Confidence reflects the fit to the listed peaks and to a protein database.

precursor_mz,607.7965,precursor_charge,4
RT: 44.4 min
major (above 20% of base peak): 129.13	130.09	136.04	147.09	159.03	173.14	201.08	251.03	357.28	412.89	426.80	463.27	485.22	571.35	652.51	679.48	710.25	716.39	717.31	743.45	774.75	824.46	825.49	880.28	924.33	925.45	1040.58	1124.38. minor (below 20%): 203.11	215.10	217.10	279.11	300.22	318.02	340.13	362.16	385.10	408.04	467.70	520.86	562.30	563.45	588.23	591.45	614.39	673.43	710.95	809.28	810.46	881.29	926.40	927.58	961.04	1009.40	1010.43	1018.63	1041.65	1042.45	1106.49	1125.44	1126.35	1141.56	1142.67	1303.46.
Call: AEWRSSYEDYTDTPLEKPLK - 99%
PTMs: none
Chemical formula: C109H162N26O37
Calculated monoisotopic mass: 2427.1594 Da
Precursor mass error: -1.0 ppm
Explained intensity: 66%
Backbone bonds with an ion: 13 of 19
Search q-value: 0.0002
Source protein: Bromodomain-containing protein 9 (Brd9, Q3UQU0)
Taxon: Mus musculus
Observed mass: 2427.157 Da
Order taken from the database: A1-E2, W3-S6, P14-L15, P18-L19
Assigned peaks: 136.04 -> immonium Y; 412.89 -> y7(2+); 824.46 -> y7; 173.14 -> a2; 717.31 -> b6; 825.49 -> y7 13C; 201.08 -> b2; 463.27 -> y8(2+); 129.13 -> y1-18; 1124.38 -> b9; 571.35 -> y10(2+); 147.09 -> y1; 880.28 -> b7; 925.45 -> y8; 774.75 -> y13(2+); 357.28 -> y3; 743.45 -> b12-18(2+) or y18(3+); 159.03 -> immonium W; 710.25 -> y12(2+); 1040.58 -> y9; 485.22 -> y4; 614.39 -> y5; 881.29 -> b7 13C; 520.86 -> y9(2+); 1141.56 -> y10 or b19(2+); 1009.40 -> b8; 1125.44 -> b9 13C; 1041.65 -> y9 13C; 926.40 -> y8 13C; 1010.43 -> b8 13C; 1106.49 -> b9-18

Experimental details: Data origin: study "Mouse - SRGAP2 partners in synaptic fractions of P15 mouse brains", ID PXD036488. Organism(s): Mus musculus. Sample details: strain: Swiss; material: brain synaptic membrane fraction; time: postnatal day 15; extract: co-immunoprecipitation, on-bead tryptic digest. The digestion used trypsin. Fragment spectra were generated by HCD and measured on Orbitrap Fusion. Fragment tolerance: 0.5 m/z.